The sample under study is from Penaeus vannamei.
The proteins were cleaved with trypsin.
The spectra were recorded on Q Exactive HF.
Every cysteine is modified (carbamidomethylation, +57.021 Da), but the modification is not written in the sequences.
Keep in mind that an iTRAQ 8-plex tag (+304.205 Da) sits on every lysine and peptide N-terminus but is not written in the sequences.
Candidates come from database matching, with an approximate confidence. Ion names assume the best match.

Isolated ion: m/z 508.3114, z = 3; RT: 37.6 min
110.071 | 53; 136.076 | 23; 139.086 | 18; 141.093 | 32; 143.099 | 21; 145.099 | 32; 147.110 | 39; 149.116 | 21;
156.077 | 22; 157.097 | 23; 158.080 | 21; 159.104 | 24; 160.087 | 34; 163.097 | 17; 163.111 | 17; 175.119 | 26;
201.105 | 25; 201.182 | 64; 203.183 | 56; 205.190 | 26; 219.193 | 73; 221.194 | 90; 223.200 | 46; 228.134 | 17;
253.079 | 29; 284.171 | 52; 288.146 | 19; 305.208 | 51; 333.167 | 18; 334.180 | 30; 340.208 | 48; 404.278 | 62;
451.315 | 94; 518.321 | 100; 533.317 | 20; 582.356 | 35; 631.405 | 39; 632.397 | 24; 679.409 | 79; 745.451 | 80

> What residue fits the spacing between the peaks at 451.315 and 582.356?
The match is methionine (M): gap 131.041, residue mass 131.040.

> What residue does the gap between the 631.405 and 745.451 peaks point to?
The separation is 114.046, consistent with asparagine (N) at residue mass 114.043.

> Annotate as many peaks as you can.
y1 451.315
y2 582.356
y3 679.409
y3^2 340.208
b1 404.278
b2 518.321
b3 631.405
b4 745.451
whole tag 305.208

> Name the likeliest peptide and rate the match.
VNINVPMK
Posterior probability: 0.99